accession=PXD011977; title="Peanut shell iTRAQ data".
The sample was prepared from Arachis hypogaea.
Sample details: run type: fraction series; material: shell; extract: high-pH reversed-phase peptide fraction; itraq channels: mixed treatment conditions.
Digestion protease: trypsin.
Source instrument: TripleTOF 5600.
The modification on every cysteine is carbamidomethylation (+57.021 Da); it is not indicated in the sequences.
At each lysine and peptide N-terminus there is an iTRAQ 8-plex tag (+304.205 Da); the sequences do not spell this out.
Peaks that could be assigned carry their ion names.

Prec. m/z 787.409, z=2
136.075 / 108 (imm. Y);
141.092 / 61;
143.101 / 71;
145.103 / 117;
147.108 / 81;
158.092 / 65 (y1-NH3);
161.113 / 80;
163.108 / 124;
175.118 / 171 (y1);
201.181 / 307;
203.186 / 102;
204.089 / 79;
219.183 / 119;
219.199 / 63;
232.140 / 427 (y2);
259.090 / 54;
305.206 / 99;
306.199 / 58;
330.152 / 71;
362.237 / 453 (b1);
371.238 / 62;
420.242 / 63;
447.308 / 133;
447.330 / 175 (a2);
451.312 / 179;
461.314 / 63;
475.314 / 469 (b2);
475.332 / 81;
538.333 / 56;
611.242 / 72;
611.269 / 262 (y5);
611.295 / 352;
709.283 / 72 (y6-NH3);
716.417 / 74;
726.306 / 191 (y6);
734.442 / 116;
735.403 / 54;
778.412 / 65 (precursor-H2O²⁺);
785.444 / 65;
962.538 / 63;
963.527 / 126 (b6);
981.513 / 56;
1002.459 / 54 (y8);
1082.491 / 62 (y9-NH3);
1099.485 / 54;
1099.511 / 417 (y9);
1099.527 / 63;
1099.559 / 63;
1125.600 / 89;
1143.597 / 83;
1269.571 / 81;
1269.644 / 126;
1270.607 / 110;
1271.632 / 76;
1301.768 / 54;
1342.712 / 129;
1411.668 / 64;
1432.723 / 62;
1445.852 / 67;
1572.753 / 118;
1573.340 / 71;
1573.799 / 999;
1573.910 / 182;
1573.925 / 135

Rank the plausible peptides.
GIPYLN(+0.98)TYDGR, 99%

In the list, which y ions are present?
y1, y2, y5, y6, y8 and y9.

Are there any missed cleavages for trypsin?
It has none.

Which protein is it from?
40S ribosomal protein S4 (Ahy_A07g031815, A0A444YDJ9), residues 135 to 145.

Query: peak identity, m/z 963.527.
The peak at m/z 963.527 comes from b6, that is, the first 6 residues (GIPYLN), charge 1+.